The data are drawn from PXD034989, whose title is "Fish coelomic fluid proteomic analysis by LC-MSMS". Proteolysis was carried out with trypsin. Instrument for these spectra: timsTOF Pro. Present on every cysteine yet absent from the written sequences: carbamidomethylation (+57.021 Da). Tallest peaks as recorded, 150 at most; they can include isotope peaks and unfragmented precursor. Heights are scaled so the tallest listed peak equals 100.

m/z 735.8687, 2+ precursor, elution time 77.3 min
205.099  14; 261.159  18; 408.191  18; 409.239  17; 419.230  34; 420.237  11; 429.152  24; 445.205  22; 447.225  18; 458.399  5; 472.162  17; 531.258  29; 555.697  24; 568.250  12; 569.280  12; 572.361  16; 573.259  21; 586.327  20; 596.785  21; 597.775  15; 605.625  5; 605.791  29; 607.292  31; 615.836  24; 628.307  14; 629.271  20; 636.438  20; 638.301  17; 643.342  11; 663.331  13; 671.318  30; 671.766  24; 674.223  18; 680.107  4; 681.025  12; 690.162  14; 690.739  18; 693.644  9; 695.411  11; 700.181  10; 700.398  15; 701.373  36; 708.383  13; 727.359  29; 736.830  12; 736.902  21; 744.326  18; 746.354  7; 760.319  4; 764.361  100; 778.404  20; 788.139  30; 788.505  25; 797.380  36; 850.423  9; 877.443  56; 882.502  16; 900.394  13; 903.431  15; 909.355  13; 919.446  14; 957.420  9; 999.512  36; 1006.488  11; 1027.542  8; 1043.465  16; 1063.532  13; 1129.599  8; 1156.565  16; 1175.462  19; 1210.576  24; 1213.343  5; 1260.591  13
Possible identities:
  LFFGEIGALDGGM[Oxidation]K: 90%
Chemical formula: C67H103N15O20S | Calculated monoisotopic mass: 1469.7225 Da | Precursor error: +0.3 ppm | Share of listed intensity explained: 27% | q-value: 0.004 | Measured neutral mass: 1469.723 Da
Peaks accounted for:
764.361  y8
877.443  y9
999.512  y11-CH4SO
605.791  y12++
727.359  p-NH3++
1210.576  y12
596.785  y12-H2O++
447.225  internal FGEI
261.159  b2
408.191  y4
1006.488  y10
643.342  y7-CH4SO
746.354  y8-H2O